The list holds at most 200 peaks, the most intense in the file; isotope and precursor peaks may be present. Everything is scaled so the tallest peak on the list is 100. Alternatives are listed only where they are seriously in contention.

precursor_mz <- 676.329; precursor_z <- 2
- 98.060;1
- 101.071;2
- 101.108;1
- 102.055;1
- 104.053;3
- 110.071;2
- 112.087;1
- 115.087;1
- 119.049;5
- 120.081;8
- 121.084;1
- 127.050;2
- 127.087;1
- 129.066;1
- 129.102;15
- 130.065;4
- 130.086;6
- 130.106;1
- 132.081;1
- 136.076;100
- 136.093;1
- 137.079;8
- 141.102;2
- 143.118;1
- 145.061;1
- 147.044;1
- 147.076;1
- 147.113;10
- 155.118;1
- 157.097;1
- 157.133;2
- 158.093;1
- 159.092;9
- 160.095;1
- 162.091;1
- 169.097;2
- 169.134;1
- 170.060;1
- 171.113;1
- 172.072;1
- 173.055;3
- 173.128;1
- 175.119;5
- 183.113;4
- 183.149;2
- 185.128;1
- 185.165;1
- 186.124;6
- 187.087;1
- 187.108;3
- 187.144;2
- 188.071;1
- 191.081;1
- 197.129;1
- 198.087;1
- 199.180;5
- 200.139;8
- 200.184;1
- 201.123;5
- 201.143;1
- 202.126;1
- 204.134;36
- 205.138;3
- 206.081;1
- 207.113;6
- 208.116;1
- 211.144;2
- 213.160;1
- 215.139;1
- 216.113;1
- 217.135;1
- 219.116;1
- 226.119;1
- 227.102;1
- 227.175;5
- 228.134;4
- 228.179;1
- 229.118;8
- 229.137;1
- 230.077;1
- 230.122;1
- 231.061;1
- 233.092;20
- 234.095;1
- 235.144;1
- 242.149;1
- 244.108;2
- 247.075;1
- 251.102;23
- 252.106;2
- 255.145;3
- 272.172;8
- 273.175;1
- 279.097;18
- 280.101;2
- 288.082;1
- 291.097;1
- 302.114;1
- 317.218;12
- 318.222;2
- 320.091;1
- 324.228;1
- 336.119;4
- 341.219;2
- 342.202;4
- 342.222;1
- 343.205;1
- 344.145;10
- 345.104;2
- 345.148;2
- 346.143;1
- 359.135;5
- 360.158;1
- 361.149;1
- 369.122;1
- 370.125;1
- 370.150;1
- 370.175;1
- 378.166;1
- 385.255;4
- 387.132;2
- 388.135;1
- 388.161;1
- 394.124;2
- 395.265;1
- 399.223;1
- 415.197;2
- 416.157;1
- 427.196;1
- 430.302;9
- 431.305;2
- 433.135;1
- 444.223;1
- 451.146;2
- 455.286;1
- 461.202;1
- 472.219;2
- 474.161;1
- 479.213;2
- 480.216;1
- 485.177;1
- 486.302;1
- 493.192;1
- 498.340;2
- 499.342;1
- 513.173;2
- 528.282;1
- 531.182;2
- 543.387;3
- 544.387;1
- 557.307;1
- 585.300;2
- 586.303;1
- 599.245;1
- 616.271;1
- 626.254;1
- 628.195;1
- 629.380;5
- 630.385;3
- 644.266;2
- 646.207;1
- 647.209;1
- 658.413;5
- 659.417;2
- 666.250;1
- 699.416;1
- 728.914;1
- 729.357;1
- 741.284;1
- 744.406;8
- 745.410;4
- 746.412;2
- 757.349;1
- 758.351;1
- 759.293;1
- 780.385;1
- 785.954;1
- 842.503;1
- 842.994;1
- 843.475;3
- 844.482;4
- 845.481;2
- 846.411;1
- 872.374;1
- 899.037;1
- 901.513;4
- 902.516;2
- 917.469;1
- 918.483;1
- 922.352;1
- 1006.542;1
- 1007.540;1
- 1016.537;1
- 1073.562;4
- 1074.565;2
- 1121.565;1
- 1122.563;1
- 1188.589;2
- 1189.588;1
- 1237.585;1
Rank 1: YDGN[Deamidated]GWDILIGK (99%)
Mods: deamidation on N4 | Chemical formula: C62H90N14O20 | Calculated monoisotopic mass: 1350.6456 Da | Explained intensity: 59% | Bond coverage: 10 of 11 | Organism: Aliivibrio salmonicida | Neutral mass: 1350.643 Da
Peak assignments: 101.108 is immonium K | 129.102 is y1-H2O | 130.086 is y1-NH3 | 130.106 is y1-H2O iso1 | 136.076 is immonium Y | 137.079 is immonium Y iso1 | 143.118 is internal-IG-CO | 145.061 is internal-DG-CO | 147.113 is y1 | 159.092 is immonium W | 160.095 is immonium W iso1 | 171.113 is internal-IG | 173.055 is internal-DG | 186.124 is y2-H2O | 187.108 is y2-NH3 | 199.180 is internal-IL-CO | 200.184 is internal-IL-CO iso1 | 201.123 is internal-DI-CO | 202.126 is internal-DI-CO iso1 | 204.134 is y2 | 205.138 is y2 iso1 | 216.113 is internal-GW-CO | 227.175 is internal-IL | 228.179 is internal-IL iso1 | 229.118 is internal-DI | 230.077 is internal-GN[Deamidated]G | 230.122 is internal-DI iso1 | 244.108 is internal-GW | 251.102 is a2 | 252.106 is a2 iso1 | 279.097 is b2 | 280.101 is b2 iso1 | 288.082 is internal-DGN[Deamidated] | 302.114 is internal-WD | 317.218 is y3 | 318.222 is y3 iso1 | 336.119 is b3 | 342.202 is internal-DIL | 343.205 is internal-DIL iso1 | 345.104 is internal-DGN[Deamidated]G | 359.135 is internal-N[Deamidated]GW | 415.197 is internal-WDI | 416.157 is internal-GN[Deamidated]GW | 430.302 is y4 | 431.305 is y4 iso1 | 433.135 is b4-H2O | 451.146 is b4 | 455.286 is internal-DILI | 472.219 is internal-GWDI | 474.161 is internal-N[Deamidated]GWD | 528.282 is y10-H2O++ | 543.387 is y5 | 544.387 is y5 iso1 | 658.413 is y6 | 659.417 is y6 iso1 | 901.513 is y8 | 902.516 is y8 iso1 | 922.352 is b8 | 1016.537 is y9 | 1073.562 is y10 | 1074.565 is y10 iso1 | 1188.589 is y11 | 1189.588 is y11 iso1

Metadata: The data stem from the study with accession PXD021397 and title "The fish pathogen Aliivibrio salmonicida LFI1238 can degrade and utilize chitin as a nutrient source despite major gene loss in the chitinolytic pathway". The biological source of the sample is Aliivibrio salmonicida LFI1238. Conditions of this sample: strain: LFI1238; medium: minimal medium with 1% beta-chitin as sole carbon source; time: mid-exponential phase. Protease: trypsin. Spectra were recorded on Q Exactive using HCD fragmentation.